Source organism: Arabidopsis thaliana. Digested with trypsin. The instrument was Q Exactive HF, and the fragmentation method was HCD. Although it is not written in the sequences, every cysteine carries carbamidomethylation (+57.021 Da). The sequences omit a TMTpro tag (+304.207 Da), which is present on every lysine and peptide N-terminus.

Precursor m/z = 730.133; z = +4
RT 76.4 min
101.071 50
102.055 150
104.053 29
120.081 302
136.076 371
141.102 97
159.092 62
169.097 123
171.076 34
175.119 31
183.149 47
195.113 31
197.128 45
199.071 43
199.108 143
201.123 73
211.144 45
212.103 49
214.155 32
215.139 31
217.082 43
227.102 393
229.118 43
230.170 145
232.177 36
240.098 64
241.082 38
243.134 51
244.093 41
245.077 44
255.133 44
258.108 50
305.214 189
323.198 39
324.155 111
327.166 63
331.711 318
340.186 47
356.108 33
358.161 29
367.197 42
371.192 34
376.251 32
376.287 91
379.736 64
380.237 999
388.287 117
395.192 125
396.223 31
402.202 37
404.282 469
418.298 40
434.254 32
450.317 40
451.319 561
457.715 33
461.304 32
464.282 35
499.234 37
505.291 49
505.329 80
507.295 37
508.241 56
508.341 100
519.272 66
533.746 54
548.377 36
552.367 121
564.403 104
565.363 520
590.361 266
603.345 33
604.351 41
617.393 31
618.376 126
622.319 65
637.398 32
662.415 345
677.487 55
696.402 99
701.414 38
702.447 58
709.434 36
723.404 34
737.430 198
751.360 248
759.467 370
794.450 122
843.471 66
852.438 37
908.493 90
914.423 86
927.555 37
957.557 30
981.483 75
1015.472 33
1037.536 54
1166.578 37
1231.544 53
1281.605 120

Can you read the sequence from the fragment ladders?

At charge 4+, a precursor m/z of 730.133 gives a neutral mass of 2916.503 Da.

y series | from C-terminus | start H2O + H+ (19.018):
y1 451.319: +432.301 = K(+304.21)
y2 565.363: +114.044 = N
y3 662.415: +97.052 = P
y4 759.467: +97.052 = P
y6 927.555: +168.088 = maybe A + P; order not shown
Step from the last y ion to MH+: 1989.96 = an unresolved gap

Stepping through the b ions from the N-terminus, beginning from a proton (1.007):
b1 404.282: +403.275 = V with the terminal +304.21
b2 590.361: +186.079 = W
b3 737.430: +147.069 = F
b4 794.450: +57.020 = G
b5 908.493: +114.043 = N
b6 1037.536: +129.043 = E
b7 1166.578: +129.042 = E
b8 1281.605: +115.027 = D

b 1281.605 plus y 927.555 differs from the neutral mass plus two protons by 709.36 = an unresolved gap

Together the steps give VWFGNEED<709.36><168.088>PPNK, with each open stretch written as its mass.

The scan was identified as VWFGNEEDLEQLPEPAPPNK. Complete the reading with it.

709.36: LEQLPE, 709.365 by calculation
168.088: PA, 168.090 by calculation
Whole peptide: calculated 2916.515 Da, measured 2916.503.

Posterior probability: 99%
Fragment annotation: imm Q at 101.07, imm E at 102.06, imm F at 120.08, internal PA-28 at 141.10, imm W at 159.09, internal PA at 169.10, internal LP-28 at 183.15, internal PP at 195.11, internal PE-28 at 199.11, internal DL-28 at 201.12, internal LP at 211.14, internal PN at 212.10, internal LE-28 at 215.14, internal ED-28 at 217.08, internal PE at 227.10, internal DL at 229.12, internal EQ-18 at 240.10, internal LE at 243.13, internal NE at 244.09, internal ED at 245.08, internal EQ at 258.11, cleaved tag at 305.21, y3-17^2 at 323.20, internal PEP at 324.16, y3^2 at 331.71, internal LPE at 340.19, internal EDL at 358.16, internal LEQ at 371.19, a1 at 376.29, y4^2 at 380.24, internal PEPA at 395.19, b1 at 404.28, y1 at 451.32, y6^2 at 464.28, y2 at 565.36, b2 at 590.36, y3 at 662.42, a3 at 709.43, b3 at 737.43, y4 at 759.47, b4 at 794.45, b5 at 908.49, y6 at 927.56, b6 at 1037.54, b7 at 1166.58, b8 at 1281.61